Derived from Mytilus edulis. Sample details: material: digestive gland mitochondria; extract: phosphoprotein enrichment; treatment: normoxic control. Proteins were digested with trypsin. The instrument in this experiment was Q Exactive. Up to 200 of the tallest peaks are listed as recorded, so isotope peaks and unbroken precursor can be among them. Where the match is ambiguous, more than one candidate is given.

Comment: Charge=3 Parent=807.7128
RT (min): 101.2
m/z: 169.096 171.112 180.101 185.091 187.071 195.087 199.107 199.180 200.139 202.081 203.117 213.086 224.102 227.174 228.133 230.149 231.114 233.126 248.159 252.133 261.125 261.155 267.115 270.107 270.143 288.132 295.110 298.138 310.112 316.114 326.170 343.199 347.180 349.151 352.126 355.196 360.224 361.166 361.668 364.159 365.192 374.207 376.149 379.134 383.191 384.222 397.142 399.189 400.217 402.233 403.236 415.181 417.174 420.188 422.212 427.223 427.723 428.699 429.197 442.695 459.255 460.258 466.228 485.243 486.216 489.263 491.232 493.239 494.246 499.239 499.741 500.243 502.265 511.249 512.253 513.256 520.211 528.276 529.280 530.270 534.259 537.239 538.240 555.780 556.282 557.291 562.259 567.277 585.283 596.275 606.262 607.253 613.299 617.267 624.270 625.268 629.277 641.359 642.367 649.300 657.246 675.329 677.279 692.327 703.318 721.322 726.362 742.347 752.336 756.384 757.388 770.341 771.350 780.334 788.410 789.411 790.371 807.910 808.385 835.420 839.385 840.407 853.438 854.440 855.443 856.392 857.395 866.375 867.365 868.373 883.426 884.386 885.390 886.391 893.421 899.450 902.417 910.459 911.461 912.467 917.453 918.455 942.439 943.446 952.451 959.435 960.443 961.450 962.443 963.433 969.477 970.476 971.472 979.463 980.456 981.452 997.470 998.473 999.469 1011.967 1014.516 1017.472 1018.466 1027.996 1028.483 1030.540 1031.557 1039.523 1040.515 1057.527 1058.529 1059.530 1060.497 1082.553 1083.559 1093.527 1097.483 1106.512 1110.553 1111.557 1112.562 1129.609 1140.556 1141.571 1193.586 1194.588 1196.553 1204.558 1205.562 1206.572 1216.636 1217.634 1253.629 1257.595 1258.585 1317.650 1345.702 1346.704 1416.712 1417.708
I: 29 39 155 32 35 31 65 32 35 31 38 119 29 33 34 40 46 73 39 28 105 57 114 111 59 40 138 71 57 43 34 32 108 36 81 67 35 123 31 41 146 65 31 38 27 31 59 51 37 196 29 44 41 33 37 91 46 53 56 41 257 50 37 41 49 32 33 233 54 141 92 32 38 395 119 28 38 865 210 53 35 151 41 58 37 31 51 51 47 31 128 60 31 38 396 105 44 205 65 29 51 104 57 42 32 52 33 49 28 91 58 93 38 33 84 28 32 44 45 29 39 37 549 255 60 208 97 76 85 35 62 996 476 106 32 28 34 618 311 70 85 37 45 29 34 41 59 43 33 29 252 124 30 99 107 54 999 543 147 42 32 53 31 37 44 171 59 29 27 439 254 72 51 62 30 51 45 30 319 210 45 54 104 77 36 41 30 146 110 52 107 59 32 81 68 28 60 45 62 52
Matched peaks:
248.159 → y2+
402.233 → y4+
459.255 → y5+
960.443 → y9+
1017.472 → y10+
228.133 → b2+
365.192 → b3+
422.212 → b4+
537.239 → b5+
624.270 → b6+
721.322 → b7+
361.166 → b7++
884.386 → b8+
442.695 → b8++
997.470 → b9+
499.239 → b9++
1110.553 → b10+
555.780 → b10++
1257.595 → b11+
230.149 → y2-H2O+
384.222 → y4-H2O+
942.439 → y9-H2O+
347.180 → b3-H2O+
520.211 → b5-NH3+
606.262 → b6-H2O+
703.318 → b7-H2O+
866.375 → b8-H2O+
867.365 → b8-NH3+
979.463 → b9-H2O+
1093.527 → b10-NH3+
1193.586 → b11-CH4SO+
200.139 → a2+
596.275 → a6+
856.392 → a8+
969.477 → a9+
1082.553 → a10+
310.112 → int HGD
374.207 → int PYL
397.142 → int HGDS
399.189 → int GP[Oxidation]DI
361.668 → b7++ isotope
403.236 → y4+ isotope
460.258 → y5+ isotope
499.741 → b9++ isotope
500.243 → b9++ 2nd isotope
538.240 → b5+ isotope
556.282 → b10++ isotope
625.268 → b6+ isotope
857.395 → a8+ isotope
868.373 → b8-NH3+ isotope
885.390 → b8+ isotope
886.391 → b8+ 2nd isotope
943.446 → y9-H2O+ isotope
961.450 → y9+ isotope
970.476 → a9+ isotope
971.472 → a9+ 2nd isotope
998.473 → b9+ isotope
999.469 → b9+ 2nd isotope
1083.559 → a10+ isotope
1111.557 → b10+ isotope
1112.562 → b10+ 2nd isotope
1194.588 → b11-CH4SO+ isotope
Proposed sequence: NLHGDSPYLIM[Oxidation]FGP[Oxidation]DIC[Carbamidomethyl]GPGTK
Conf.: 0.70